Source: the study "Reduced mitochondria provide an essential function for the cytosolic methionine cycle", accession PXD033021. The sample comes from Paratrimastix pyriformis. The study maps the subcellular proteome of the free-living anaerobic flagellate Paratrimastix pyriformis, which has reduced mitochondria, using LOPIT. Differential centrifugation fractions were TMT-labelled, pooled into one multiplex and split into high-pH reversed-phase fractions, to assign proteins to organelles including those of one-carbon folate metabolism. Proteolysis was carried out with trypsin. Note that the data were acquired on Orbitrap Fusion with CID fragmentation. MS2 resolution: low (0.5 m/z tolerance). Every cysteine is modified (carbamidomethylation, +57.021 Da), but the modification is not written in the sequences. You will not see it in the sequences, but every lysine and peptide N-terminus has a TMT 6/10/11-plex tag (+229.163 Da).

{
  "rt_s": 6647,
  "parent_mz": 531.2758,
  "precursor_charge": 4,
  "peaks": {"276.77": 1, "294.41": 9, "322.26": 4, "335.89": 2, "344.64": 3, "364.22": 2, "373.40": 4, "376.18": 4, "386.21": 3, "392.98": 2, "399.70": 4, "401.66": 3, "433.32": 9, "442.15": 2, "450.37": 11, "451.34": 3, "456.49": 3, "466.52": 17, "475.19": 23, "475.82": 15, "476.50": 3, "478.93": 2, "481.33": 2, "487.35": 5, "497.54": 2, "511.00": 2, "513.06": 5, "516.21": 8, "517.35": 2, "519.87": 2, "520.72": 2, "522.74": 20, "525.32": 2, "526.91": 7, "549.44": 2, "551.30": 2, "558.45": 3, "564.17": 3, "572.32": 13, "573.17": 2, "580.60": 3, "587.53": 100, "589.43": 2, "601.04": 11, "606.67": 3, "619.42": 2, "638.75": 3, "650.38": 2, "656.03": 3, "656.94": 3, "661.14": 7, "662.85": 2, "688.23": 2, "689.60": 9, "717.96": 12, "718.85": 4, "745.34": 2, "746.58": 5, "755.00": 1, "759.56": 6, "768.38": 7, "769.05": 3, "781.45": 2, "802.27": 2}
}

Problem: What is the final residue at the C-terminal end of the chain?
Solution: R, that is, arginine.

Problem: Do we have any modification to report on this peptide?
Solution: No modifications to list.

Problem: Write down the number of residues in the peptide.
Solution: Peptide length = 15 residues.

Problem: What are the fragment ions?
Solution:
322.26 → y2
450.37 → y3
294.41 → y4^2
745.34 → y6
475.19 → y8^2
689.60 → b9^2
717.96 → b10^2
433.32 → y3-NH3
466.52 → y8-H2O^2 or b2-NH3
587.53 → y4 or b7^2
451.34 → y3+i

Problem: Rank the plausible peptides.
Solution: RPWEIFDFGGTHQFR
Probability: 0.99
Alternative assignments: none

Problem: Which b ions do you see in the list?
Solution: b9 and b10.

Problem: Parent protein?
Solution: Small GTP-binding protein domain (PAPYR_4866, A0ABQ8UJA3), residues 202 to 216.

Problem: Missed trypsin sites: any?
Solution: It has none.

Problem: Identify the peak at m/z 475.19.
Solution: m/z 475.19, ion y8^2, the last 8 residues (FGGTHQFR), charge 2+.